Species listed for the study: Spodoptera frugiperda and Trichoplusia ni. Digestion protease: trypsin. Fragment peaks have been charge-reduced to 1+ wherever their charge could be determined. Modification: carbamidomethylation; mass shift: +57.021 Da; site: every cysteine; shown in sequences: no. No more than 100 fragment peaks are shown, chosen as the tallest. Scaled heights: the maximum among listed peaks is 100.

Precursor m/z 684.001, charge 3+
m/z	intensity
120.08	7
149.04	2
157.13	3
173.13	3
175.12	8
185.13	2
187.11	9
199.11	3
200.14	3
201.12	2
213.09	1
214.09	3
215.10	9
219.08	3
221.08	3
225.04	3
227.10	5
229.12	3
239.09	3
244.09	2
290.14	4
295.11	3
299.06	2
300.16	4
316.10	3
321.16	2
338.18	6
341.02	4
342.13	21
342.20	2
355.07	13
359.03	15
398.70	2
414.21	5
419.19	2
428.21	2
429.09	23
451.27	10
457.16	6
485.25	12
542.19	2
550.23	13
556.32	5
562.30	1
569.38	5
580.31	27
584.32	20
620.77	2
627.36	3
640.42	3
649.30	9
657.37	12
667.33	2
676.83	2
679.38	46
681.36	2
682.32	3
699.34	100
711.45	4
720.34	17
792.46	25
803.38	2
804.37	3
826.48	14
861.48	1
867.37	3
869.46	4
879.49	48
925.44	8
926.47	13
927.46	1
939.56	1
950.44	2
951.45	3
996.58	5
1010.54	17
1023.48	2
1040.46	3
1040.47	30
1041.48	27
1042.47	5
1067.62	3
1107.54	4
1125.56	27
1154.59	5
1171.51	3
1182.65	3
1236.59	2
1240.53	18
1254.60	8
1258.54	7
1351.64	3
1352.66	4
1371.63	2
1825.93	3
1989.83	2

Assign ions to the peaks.
  175.12 y1
  338.18 y2
  451.27 y3
  580.31 y4
  679.38 y5
  792.46 y6
  879.49 y7
  1010.54 y8
  1125.56 y9
  1254.60 y10
  414.21 b4
  485.25 b5
  584.32 b6
  699.34 b7
  398.70 b8++
  925.44 b9
  1040.47 b10
  1171.51 b11
  1258.54 b12
  1371.63 b13
  321.16 y2-NH3
  562.30 y4-H2O
  861.48 y7-H2O
  1107.54 y9-H2O
  1236.59 y10-H2O
  667.33 y11-H2O++
  682.32 b7-NH3
  1240.53 b12-H2O
  620.77 b12-H2O++
  556.32 a6
  173.13 int(SL-CO)
  187.11 int(VD-CO)
  199.11 int(PE-CO)
  201.12 int(SL)
  213.09 int(DP)
  215.10 int(VD)
  219.08 int(MS)
  227.10 int(PE)
  229.12 int(VE)
  300.16 int(EAV)
  342.13 int(DPE)
  342.20 int(LVE)
  457.16 int(DPED)

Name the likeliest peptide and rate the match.
RGAEAVDPEDMSLVELYR
Confidence: 0.99
Other candidates: none

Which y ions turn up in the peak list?
y1, y2, y3, y4, y5, y6, y7, y8, y9 and y10.

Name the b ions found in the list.
b4, b5, b6, b7, b8, b9, b10, b11, b12 and b13.

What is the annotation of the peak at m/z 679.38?
At m/z 679.38 the ion is y5, which denotes the last 5 residues (VELYR), charge 1+.